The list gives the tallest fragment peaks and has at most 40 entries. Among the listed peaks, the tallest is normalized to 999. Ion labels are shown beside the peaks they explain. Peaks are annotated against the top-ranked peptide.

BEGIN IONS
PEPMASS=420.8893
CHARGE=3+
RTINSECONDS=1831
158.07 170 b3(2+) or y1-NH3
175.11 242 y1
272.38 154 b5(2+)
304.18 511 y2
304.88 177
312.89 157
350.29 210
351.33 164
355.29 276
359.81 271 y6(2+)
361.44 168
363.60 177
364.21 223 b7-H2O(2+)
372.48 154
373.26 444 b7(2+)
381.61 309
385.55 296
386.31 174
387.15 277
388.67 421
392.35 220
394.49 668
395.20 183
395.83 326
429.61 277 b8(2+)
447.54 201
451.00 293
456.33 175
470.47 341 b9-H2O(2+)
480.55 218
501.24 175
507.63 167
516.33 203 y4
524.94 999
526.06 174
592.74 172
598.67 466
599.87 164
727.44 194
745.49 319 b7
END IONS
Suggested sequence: SRAVESDLVER
Confidence in the match: strong, 95%
Elemental formula: C51H89N17O20
Precursor mass error: -0.7 ppm
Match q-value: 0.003
Neutral mass: 1259.646 Da
Order taken from the database: S1-E5, S6-D7

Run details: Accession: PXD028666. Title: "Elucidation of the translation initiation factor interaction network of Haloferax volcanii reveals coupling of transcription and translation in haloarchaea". Sample from Haloferax volcanii. The sample: material: cytoplasmic extract, nickel affinity eluate; extract: His6-tag co-affinity isolation, tryptic digest. The peptides come from proteins digested with trypsin. The peptide ions were fragmented by CID; the mass spectrometer was LTQ Orbitrap Velos. Expect fragment mass errors of up to 0.5 m/z.